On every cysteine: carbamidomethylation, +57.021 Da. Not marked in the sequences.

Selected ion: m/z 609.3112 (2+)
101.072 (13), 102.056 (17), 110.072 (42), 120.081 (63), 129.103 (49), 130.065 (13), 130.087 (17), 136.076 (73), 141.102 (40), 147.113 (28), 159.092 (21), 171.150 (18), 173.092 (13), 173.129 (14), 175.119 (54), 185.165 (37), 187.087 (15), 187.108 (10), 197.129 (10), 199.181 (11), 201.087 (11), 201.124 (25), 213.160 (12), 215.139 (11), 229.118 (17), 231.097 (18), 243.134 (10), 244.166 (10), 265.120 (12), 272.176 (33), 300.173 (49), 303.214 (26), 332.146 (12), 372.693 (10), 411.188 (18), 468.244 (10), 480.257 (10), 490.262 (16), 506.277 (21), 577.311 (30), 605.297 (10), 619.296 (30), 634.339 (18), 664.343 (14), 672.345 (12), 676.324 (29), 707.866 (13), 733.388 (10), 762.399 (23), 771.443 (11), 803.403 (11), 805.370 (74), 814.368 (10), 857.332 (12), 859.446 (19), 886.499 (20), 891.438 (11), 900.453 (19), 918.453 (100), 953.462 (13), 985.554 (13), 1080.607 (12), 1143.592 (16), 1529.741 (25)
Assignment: LWIEADSVER (high)
Molecular formula: C54H84N14O18; Monoisotopic mass: 1216.6088 Da; Precursor mass error: -0.8 ppm; Share of listed intensity explained: 29%; Bond coverage: 6 of 9; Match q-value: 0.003; Protein: Uncharacterized protein (Tb05.26K5.370, Q57ZW1); Protein's organism: Trypanosoma brucei; Observed mass: 1216.608 Da; Stretches of unproven order: L1-W2, S7-E9
Explained peaks:
175.119	y1 +R
490.262	y4 +SVE
605.297	y5 +D
676.324	y6 +A
805.370	y7 +E
918.453	y8 +I
300.173	b2 +LW
900.453	y8-H2O
272.176	a2
102.056	E immonium
159.092	W immonium

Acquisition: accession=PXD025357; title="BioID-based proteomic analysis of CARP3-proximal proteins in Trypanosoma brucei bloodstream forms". Sample species: Trypanosoma brucei. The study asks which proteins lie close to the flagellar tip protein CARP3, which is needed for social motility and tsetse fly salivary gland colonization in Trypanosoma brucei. Experimental condition: material: cells; time: bloodstream form. The digesting enzyme was trypsin. Instrument | Q Exactive. Peaks come from MaxQuant's processed lists, in which most multiply charged fragments are given as 1+.